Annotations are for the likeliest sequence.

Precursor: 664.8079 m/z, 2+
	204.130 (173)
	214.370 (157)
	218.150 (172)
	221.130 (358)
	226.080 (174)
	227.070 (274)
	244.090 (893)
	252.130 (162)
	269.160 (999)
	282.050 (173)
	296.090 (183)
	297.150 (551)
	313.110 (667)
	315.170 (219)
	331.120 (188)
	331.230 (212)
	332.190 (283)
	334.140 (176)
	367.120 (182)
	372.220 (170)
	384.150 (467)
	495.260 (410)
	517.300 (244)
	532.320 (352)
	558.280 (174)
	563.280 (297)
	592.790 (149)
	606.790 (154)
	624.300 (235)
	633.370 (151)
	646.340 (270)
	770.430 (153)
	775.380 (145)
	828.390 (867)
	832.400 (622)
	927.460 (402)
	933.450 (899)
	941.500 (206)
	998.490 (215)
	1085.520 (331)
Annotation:
332.190	y3 +QGK
495.260	y4 +Y
624.300	y5 +E
828.390	y7 +GF
927.460	y8 +V
998.490	y9 +A
1085.520	y10 +S
244.090	b2 +DQ
331.120	b3 +S
315.170	y3-17
226.080	b2-18
227.070	b2-17
313.110	b3-18
384.150	b4-18
334.140	int(GFE)
Peptide call: DQSAVGFEYQGK, confident, 99%
Mods: none | Theoretical neutral mass: 1327.6044 Da | Bonds covered: 7 of 11 | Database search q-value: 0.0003 | Neutral mass: 1327.601 Da | Residues whose order the peaks leave open: D1-Q2, G6-F7, Q10-K12

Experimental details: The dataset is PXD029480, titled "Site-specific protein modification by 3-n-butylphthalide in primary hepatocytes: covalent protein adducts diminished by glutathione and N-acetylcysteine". Biological source: Rattus norvegicus. Primary rat hepatocyte proteins digested and analysed by LC-MS/MS on a Q Exactive HF-X to identify 3-OH-NBP-modified Cys, Lys and Ser sites. Protease: trypsin. The mass spectrometer was Q Exactive HF-X.